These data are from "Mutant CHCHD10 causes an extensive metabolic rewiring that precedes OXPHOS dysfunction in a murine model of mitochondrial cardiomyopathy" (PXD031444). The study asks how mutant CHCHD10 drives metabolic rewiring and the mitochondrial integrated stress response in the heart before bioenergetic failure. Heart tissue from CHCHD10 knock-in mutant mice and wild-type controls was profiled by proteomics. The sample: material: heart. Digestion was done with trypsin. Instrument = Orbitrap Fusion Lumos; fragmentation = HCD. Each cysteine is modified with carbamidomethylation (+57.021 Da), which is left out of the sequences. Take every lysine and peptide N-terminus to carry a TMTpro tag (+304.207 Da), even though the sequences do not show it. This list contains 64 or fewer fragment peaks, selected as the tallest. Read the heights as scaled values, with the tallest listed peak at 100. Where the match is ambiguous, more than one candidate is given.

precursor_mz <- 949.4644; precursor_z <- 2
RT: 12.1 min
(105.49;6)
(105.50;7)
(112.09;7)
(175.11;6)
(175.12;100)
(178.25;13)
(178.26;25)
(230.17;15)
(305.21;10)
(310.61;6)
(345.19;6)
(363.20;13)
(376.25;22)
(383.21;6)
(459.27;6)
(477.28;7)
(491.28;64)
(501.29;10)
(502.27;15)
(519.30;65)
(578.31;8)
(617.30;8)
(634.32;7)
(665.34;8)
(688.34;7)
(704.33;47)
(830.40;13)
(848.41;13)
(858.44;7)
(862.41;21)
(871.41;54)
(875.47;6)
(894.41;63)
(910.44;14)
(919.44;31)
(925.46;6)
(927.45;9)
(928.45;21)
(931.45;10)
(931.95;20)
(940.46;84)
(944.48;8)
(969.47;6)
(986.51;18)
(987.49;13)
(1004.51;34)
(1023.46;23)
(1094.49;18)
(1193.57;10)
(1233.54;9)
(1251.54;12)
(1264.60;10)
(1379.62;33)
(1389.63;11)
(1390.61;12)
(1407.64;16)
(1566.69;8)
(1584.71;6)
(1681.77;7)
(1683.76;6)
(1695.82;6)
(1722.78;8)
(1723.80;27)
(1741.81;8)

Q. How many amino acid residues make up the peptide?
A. It has 15 residues.

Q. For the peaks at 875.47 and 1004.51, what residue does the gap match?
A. Peak-to-peak difference 129.04; matches glutamate (E), residue mass 129.04.

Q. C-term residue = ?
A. Arginine, symbol R.

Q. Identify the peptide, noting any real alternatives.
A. ADSSNDEAVADTSRR 99%

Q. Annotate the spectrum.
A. 112.09 immonium R-NH3; 175.12 y1; 305.21 tag ion; 345.19 internal-TSR; 376.25 b1; 491.28 b2; 501.29 y4-H2O; 502.27 y4-NH3; 519.30 y4; 578.31 b3; 617.30 y11(2+); 634.32 y5; 665.34 b4; 688.34 y6-NH3; 704.33 y13(2+); 858.44 y8-NH3; 862.41 b14(2+); 875.47 y8; 894.41 b6; 940.46 precursor-H2O(2+); 986.51 y9-H2O; 987.49 y9-NH3; 1004.51 y9; 1023.46 b7; 1094.49 b8; 1193.57 b9; 1264.60 b10; 1379.62 b11; 1389.63 y13-H2O; 1390.61 y13-NH3; 1407.64 y13; 1695.82 a14; 1723.80 b14

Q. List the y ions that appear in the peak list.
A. y1, y4, y5, y8, y9, y11 and y13.

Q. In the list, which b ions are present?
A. b1, b2, b3, b4, b6, b7, b8, b9, b10, b11 and b14.

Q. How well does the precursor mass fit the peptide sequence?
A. Computed m/z 949.4622, giving +2.3 ppm error.

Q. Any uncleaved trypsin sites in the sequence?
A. 1: after R14.